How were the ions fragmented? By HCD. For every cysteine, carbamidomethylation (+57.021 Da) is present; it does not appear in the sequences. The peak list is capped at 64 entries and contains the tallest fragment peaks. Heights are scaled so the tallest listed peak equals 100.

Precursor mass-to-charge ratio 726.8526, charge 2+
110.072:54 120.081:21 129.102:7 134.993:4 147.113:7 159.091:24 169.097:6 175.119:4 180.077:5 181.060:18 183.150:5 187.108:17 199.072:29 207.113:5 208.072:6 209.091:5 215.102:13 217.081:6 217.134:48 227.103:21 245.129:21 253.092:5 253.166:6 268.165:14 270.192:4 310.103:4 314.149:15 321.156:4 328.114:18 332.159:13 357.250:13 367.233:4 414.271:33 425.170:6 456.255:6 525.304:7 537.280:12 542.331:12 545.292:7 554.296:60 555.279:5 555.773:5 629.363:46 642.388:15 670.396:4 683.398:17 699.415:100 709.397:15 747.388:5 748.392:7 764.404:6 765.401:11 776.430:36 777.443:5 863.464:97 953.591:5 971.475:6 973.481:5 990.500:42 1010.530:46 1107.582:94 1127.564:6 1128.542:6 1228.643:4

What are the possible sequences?
  ESEPFSFSQGPLK (0.99)

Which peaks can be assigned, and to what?
immonium F = 120.081; y1-H2O = 129.102; y1 = 147.113; b2-H2O = 199.072; EP-H2O internal = 209.091; b2 = 217.081; PF-CO internal = 217.134; EP internal = 227.103; PF internal = 245.129; GPL internal = 268.165; PFS-H2O internal = 314.149; b3-H2O = 328.114; PFS internal = 332.159; y3 = 357.250; y4 = 414.271; b4-H2O = 425.170; y5-NH3 = 525.304; y5 = 542.331; y10-H2O 2+ = 545.292; y10 2+ = 554.296; y6 = 629.363; y7 = 776.430; y8 = 863.464; y9 = 1010.530; y10 = 1107.582

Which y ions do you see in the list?
y1, y3, y4, y5, y6, y7, y8, y9 and y10.

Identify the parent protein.
C-terminal-binding protein 1 (CTBP1, Q13363), residues 293 to 305.

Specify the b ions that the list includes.
b2.

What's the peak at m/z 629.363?
The peak at m/z 629.363 belongs to y6, i.e. the last 6 residues (SQGPLK), charge 1+.